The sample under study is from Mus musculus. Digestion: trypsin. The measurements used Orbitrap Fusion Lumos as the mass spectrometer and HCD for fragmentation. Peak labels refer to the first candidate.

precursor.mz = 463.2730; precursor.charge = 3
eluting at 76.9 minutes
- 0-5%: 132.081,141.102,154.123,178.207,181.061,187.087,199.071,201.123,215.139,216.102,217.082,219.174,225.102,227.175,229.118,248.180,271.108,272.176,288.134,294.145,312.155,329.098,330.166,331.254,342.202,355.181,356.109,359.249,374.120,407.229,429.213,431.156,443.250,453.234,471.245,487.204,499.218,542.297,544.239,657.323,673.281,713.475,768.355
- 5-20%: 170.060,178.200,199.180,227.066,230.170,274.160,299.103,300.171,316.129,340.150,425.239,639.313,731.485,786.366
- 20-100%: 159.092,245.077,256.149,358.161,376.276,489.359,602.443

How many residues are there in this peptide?
It contains 9 residues.

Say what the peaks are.
159.092 = Imm-W; 199.180 = int LI-CO; 201.123 = int DL-CO; 217.082 = a2; 227.066 = b2-H2O; 227.175 = int LI; 229.118 = int DL; 230.170 = intact tag; 245.077 = b2; 272.176 = int IW-CO; 288.134 = int WE-CO; 300.171 = int IW; 316.129 = int WE; 330.166 = a3; 340.150 = b3-H2O; 342.202 = int DLI; 358.161 = b3; 359.249 = y1-NH3; 376.276 = y1; 429.213 = int IWE; 443.250 = a4; 453.234 = b4-H2O; 471.245 = b4; 489.359 = y2; 542.297 = int LIWE; 602.443 = y3; 639.313 = b5-H2O; 657.323 = b5; 713.475 = y4-H2O; 731.485 = y4; 768.355 = b6-H2O; 786.366 = b6

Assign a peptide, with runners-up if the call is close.
EDLIWEILK[TMT6plex]
Match probability: 0.99

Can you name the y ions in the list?
y1, y2, y3 and y4.